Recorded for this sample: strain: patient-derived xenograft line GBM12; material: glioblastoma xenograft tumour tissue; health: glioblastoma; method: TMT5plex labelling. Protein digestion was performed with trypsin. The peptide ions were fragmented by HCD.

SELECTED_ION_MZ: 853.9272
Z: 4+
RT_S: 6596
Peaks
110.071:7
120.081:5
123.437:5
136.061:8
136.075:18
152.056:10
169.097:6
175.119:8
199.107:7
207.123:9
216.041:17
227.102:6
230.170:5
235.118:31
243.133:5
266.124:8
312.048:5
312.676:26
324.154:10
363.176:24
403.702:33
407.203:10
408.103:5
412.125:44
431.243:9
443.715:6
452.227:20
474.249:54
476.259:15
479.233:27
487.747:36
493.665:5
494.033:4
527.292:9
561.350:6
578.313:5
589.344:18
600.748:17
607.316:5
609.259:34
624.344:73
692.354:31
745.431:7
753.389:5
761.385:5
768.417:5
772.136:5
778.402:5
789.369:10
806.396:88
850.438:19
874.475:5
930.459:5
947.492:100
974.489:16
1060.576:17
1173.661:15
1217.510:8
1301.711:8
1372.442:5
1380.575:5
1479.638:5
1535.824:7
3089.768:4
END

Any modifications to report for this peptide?
Yes, this peptide has a TMT 6/10/11-plex tag on the N-terminus and phosphorylation on Y8.

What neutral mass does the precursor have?
(m/z − 1.00728) × 4 = 3411.680 Da.

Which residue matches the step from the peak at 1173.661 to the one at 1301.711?
It works out to 128.050, which fits glutamine (Q) (residue mass 128.059).

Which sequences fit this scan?
(tmt)-NSFNNPAY(ph)YVLEGVPHQLLPPEPPSPAR
Probability correct: 98%

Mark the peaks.
110.071 = immonium H | 120.081 = immonium F | 136.075 = immonium Y | 169.097 = internal PA | 175.119 = y1+ | 199.107 = internal PE-CO | 207.123 = internal PH-CO | 216.041 = immonium Y(ph) | 227.102 = internal PE | 230.170 = whole tag | 235.118 = internal PH | 243.133 = internal LE | 266.124 = internal HQ | 312.676 = y6++ | 324.154 = internal PPE | 363.176 = internal PHQ | 412.125 = internal PAY(ph) | 431.243 = b2+ | 474.249 = y9++ | 476.259 = internal PHQL | 527.292 = y5+ | 578.313 = b3+ | 589.344 = internal PHQLL | 607.316 = y6-NH3+ | 624.344 = y6+ | 692.354 = b4+ | 753.389 = y7+ | 768.417 = y14++ | 778.402 = a5+ | 789.369 = b5-NH3+ | 806.396 = b5+ | 850.438 = y8+ | 930.459 = y9-NH3+ | 947.492 = y9+ | 974.489 = b7+ | 1060.576 = y10+ | 1173.661 = y11+ | 1217.510 = b8+ | 1301.711 = y12+ | 1380.575 = b9+ | 1479.638 = b10+ | 1535.824 = y14+

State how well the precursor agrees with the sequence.
The calculated m/z is 853.9287, so the error is -1.7 ppm.